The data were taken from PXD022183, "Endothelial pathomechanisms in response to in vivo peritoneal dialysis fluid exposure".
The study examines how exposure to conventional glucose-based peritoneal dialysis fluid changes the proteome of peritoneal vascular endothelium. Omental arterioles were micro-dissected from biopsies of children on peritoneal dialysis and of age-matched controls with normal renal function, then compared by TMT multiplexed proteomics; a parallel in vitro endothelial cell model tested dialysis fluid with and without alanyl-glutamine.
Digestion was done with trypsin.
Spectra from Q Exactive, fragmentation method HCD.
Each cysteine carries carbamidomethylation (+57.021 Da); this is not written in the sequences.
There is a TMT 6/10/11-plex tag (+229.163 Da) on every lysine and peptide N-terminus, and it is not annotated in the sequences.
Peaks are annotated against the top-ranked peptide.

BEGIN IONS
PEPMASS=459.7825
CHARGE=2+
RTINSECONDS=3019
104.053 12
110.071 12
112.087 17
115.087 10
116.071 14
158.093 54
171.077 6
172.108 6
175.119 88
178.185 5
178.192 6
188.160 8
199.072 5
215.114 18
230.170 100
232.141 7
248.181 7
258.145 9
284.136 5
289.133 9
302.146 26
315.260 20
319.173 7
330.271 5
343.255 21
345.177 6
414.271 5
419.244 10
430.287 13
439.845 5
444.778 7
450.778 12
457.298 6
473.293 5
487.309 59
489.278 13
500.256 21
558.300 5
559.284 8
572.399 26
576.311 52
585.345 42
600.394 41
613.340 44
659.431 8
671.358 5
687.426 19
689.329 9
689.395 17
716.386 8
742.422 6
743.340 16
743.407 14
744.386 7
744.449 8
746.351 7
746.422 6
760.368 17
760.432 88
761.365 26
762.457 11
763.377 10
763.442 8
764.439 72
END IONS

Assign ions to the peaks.
- y1, 175.119
- y2, 232.141
- y3, 319.173
- y5, 489.278
- y6, 576.311
- b1, 343.255
- b2, 430.287
- b3, 487.309
- b4, 600.394
- b5, 687.426
- b6, 744.449
- y1-NH3, 158.093
- y2-NH3, 215.114
- y3-NH3, 302.146
- y6-H2O, 558.300
- y6-NH3, 559.284
- a1, 315.260
- a4, 572.399
- a5, 659.431
- prec-H2O^2+, 450.778
- internal-SGL, 258.145
- internal-SGLS, 345.177
- imm R-NH3, 112.087
- tag ion, 230.170

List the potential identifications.
ISGLSGR [highly likely, 95%]

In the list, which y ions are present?
y1, y2, y3, y5 and y6.

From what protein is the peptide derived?
Myosin light chain kinase, smooth muscle (MYLK, Q15746), residues 1764 to 1770 (other genes whose proteins hold it: 1).

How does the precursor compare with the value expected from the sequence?
+0.8 ppm, based on a calculated m/z of 459.7821.

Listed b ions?
b1, b2, b3, b4, b5 and b6.